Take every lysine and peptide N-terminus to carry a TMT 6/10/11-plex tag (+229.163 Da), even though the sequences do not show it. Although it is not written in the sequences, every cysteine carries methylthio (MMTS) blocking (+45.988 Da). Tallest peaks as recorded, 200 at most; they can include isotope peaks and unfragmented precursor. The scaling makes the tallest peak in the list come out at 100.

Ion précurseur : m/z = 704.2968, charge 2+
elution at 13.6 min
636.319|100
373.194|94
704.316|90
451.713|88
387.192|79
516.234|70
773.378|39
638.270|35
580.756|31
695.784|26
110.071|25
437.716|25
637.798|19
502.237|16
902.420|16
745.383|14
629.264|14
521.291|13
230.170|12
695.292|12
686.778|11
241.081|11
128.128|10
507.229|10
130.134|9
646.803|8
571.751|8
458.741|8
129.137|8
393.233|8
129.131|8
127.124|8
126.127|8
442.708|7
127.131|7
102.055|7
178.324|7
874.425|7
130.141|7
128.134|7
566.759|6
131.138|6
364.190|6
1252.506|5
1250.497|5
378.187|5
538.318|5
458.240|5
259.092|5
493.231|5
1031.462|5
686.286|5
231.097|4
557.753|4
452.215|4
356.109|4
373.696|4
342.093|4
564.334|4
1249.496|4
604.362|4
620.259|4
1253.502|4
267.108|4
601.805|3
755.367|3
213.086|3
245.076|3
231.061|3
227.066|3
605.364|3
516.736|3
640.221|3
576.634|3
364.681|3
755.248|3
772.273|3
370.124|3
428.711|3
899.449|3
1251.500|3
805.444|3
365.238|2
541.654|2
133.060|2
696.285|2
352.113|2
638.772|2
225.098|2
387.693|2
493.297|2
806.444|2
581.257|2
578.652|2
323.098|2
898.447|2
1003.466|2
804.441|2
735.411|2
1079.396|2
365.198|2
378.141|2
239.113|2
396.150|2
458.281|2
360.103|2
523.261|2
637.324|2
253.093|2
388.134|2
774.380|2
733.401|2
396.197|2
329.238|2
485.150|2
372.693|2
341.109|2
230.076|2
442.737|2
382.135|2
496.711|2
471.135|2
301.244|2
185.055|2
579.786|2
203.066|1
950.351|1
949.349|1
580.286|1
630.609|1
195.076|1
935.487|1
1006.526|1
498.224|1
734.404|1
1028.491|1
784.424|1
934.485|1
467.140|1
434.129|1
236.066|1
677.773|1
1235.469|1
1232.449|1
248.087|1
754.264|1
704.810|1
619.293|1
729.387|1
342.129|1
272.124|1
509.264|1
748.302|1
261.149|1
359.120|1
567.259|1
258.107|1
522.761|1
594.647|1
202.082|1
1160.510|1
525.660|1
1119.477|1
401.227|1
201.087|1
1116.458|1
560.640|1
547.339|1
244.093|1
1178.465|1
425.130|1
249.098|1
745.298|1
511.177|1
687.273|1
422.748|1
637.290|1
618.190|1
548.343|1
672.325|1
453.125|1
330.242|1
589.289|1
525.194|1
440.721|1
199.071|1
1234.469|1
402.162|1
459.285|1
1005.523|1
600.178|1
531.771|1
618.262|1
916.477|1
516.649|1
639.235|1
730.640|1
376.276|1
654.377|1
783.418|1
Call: YQDHEEEND (0.99)
Calculated monoisotopic mass: 1406.5789 Da
Error: +0.1 ppm
Bonds covered: 7 of 8
Protein: Histidine-rich calcium-binding protein (Hrc, Q9WVE4)
Specificity: one end was not made by the enzyme
Stretches of unproven order: N8-D9
Interpreted peaks: 102.055 (immonium E); 110.071 (immonium H); 126.127 (reporter ion); 127.124 (reporter ion); 127.131 (reporter ion); 128.128 (reporter ion); 128.134 (reporter ion); 129.131 (reporter ion); 129.137 (reporter ion); 130.134 (reporter ion); 130.141 (reporter ion); 131.138 (reporter ion); 225.098 (int(DH-28)); 230.076 (y2-18); 230.170 (intact tag); 231.061 (y2-17); 231.097 (int(EE-28)); 239.113 (int(HE-28)); 241.081 (int(EE-18)); 244.093 (int(QD)); 248.087 (y2); 249.098 (int(HE-18)); 253.093 (int(DH)); 259.092 (int(EE)); 267.108 (int(HE)); 359.120 (y3-18); 360.103 (y3-17); 365.238 (a1); 370.124 (int(EEE-18)); 378.141 (int(HEE-18)); 378.187 (b4-18^2); 382.135 (int(DHE)); 387.192 (b4^2); 387.693 (b4^2+i); 388.134 (int(EEE)); 393.233 (b1); 396.150 (int(HEE)); 442.708 (b5-18^2); 451.713 (b5^2); 452.215 (b5^2+i); 493.297 (a2); 507.229 (b6-18^2); 511.177 (int(DHEE)); 516.234 (b6^2); 516.736 (b6^2+i); 521.291 (b2); 525.194 (int(HEEE)); 571.751 (b7-18^2); 580.756 (b7^2); 581.257 (b7^2+i); 618.190 (y5-17); 619.293 (b3-17); 629.264 (b8-17^2); 636.319 (b3); 637.324 (b3+i); 695.292 (prec-18^2); 695.784 (prec-17^2); 696.285 (prec-17^2+i); 745.383 (a4); 754.264 (y6-18); 755.248 (y6-17); 755.367 (b4-18); 772.273 (y6); 773.378 (b4); 774.380 (b4+i); 874.425 (a5); 902.420 (b5); 1003.466 (a6); 1031.462 (b6); 1160.510 (b7)

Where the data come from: Sampled organism(s): Mus musculus. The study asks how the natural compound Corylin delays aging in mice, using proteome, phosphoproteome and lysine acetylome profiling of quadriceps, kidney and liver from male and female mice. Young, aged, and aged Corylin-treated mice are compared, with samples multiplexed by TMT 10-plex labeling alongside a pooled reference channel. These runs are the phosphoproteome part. Recorded for this sample: strain: C57BL/6J; material: quadriceps muscle; extract: TiO2 phosphopeptide enrichment (acetyl-lysine flow-through); sex: female; mixed groups: young, aged, aged + Corylin, pooled reference. The sample was digested using trypsin. The instrument was Orbitrap Fusion Lumos.